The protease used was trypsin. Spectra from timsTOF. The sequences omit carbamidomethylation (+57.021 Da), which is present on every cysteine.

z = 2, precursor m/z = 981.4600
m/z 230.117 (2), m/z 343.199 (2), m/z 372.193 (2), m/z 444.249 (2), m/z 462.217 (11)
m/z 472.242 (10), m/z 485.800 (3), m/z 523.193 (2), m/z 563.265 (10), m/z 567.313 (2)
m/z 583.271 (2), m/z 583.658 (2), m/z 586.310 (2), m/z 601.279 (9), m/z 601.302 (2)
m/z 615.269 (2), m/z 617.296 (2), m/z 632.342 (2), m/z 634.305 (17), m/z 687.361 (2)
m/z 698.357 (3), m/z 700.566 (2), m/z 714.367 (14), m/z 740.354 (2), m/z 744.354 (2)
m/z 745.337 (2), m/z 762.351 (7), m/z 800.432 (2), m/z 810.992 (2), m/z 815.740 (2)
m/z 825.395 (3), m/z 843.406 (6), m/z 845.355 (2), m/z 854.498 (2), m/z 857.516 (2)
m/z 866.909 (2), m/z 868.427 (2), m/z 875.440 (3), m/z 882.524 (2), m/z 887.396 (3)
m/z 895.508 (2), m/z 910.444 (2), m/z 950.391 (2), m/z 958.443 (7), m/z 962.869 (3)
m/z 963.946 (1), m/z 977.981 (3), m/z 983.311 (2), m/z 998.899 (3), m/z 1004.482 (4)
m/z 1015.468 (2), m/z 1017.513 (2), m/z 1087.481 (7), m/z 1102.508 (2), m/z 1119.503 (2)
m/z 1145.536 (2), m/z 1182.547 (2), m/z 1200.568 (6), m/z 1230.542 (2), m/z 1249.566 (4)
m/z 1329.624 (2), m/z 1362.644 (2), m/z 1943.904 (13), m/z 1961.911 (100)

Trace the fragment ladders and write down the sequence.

Neutral mass 1960.905 Da (precursor m/z 981.4600, 2+).

y-ion series, C-terminus onward, starting at 19.018 (water plus a proton):
y 462.217: +443.199 = an unresolved gap
y 563.265: +101.048 = T
y 634.305: +71.040 = A
y 762.351: +128.046 = Q
y 875.440: +113.089 = L/I
y 1004.482: +129.042 = E
y 1119.503: +115.021 = D
From the last y ion to the whole peptide (MH+): 842.41 = an unresolved gap

With a proton (1.007) as the starting point, the b ladder from the N-terminus reads:
b2 230.117: +229.110 = a mass that would fit Q + T
b3 343.199: +113.082 = L/I
b4 472.242: +129.043 = E
b5 601.279: +129.037 = E
b6 714.367: +113.088 = L/I
b7 843.406: +129.039 = E
b8 958.443: +115.037 = D
b9 1087.481: +129.038 = E
b10 1200.568: +113.087 = L/I

From these steps alone: [229.110]LEELEDELQAT[443.199]. Leu and Ile weigh the same, so both are written L.

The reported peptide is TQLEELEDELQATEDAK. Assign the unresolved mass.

TQ weighs 229.106, for the gap of 229.110.
EDAK weighs 443.202, for the gap of 443.199.
Whole peptide: calculated 1960.911 Da, measured 1960.905.

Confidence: 0.99
Marked peaks: b_2 at 230.117, b_3 at 343.199, a_4 at 444.249, y_4 at 462.217, b_4 at 472.242, y_5 at 563.265, b_5-18 at 583.271, b_5 at 601.279, y_6 at 634.305, b_6 at 714.367, y_7-18 at 744.354, y_7-17 at 745.337, y_7 at 762.351, b_7-18 at 825.395, b_7 at 843.406, y_15(2+) at 866.909, y_8 at 875.440, b_8 at 958.443, y_9 at 1004.482, b_9 at 1087.481, y_10-17 at 1102.508, y_10 at 1119.503, b_10-18 at 1182.547, b_10 at 1200.568, y_11-18 at 1230.542, parent at 1961.911